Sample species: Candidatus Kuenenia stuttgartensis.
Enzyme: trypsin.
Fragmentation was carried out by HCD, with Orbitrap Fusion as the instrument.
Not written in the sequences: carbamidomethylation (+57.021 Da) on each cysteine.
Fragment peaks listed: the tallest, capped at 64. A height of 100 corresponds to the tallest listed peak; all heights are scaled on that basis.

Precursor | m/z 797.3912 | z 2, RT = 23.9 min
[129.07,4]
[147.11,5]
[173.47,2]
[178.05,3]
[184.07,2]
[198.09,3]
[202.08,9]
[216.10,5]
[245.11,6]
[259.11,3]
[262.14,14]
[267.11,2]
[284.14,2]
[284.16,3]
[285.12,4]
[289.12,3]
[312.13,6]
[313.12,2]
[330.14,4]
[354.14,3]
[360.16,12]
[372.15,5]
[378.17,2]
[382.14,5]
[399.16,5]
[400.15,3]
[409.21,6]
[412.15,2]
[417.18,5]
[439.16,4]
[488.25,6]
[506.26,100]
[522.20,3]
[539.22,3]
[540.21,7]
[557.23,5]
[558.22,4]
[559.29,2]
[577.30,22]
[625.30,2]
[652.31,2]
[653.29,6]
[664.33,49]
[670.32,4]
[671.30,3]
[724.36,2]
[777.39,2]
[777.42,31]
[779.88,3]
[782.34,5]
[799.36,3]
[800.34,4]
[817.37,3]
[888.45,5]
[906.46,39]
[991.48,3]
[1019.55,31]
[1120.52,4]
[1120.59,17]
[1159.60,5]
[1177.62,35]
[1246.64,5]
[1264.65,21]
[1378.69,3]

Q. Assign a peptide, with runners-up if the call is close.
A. AGSNSGTLEISAPFDK 99%

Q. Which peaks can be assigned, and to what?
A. 147.11 [y1] | 262.14 [y2] | 409.21 [y3] | 506.26 [y4] | 577.30 [y5] | 664.33 [y6] | 777.42 [y7] | 906.46 [y8] | 1019.55 [y9] | 1120.59 [y10] | 1177.62 [y11] | 1264.65 [y12] | 1378.69 [y13] | 129.07 [b2] | 216.10 [b3] | 330.14 [b4] | 417.18 [b5] | 817.37 [b9] | 245.11 [y2-NH3] | 488.25 [y4-H2O] | 559.29 [y5-H2O] | 888.45 [y8-H2O] | 1159.60 [y11-H2O] | 1246.64 [y12-H2O] | 724.36 [y14-H2O++] | 198.09 [b3-H2O] | 312.13 [b4-H2O] | 313.12 [b4-NH3] | 399.16 [b5-H2O] | 400.15 [b5-NH3] | 557.23 [b7-H2O] | 558.22 [b7-NH3] | 670.32 [b8-H2O] | 671.30 [b8-NH3] | 799.36 [b9-H2O] | 800.34 [b9-NH3] | 184.07 [int. SN-H2O] | 202.08 [int. SN] | 259.11 [int. GSN] | 289.12 [int. SNS] | 360.16 [int. PFD]

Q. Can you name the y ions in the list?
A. y1, y2, y3, y4, y5, y6, y7, y8, y9, y10, y11, y12 and y13.

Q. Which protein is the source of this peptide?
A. 3-oxoacyl-(Acyl-carrier-protein) synthase, KASII (KsCSTR_20960, A0A6G7GPN6, Kuenenia stuttgartiensis), residues 209 to 224.

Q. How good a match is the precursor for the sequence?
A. That is an error of -0.2 ppm, since the calculated m/z is 797.3914.

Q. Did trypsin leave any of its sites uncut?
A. Count: 0.